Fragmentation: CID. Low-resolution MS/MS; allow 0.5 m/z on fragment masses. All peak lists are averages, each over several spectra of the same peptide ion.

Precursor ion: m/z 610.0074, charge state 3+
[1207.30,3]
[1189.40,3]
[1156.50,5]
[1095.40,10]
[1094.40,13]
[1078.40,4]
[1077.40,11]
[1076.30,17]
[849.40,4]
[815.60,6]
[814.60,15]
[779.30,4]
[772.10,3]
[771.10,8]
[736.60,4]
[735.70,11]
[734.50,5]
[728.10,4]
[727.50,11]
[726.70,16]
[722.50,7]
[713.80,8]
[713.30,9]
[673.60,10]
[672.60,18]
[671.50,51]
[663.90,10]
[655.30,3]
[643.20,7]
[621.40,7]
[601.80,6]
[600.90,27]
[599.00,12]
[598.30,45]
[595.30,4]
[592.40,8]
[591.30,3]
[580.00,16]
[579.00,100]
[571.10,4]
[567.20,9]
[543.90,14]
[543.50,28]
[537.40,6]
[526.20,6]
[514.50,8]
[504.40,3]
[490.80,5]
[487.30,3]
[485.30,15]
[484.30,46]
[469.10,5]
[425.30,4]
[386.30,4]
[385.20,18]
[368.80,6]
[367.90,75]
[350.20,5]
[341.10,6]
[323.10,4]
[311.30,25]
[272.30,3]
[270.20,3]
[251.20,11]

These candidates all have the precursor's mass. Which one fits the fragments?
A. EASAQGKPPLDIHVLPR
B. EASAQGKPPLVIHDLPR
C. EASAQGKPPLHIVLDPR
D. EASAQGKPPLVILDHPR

A = EASAQGKPPLDIHVLPR.

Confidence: confident, 99%
Explained peaks:
272.30	y2
484.30	y4
621.40	y5
311.30	y5^2
734.50	y6
367.90	y6^2
1156.50	y10
579.00	y10^2
671.50	y12^2
735.70	y13^2
771.10	y14^2
814.60	y15^2
543.50	y15^3
567.20	y16^3
487.30	b5
1094.40	b11
722.50	b14^2
341.10	b4-H2O
469.10	b5-H2O
526.20	b6-H2O
655.30	b7-NH3
663.90	b13-H2O^2
713.30	b14-H2O^2
385.20	y3 or b8^2
485.30	y4+i
1095.40	b11+i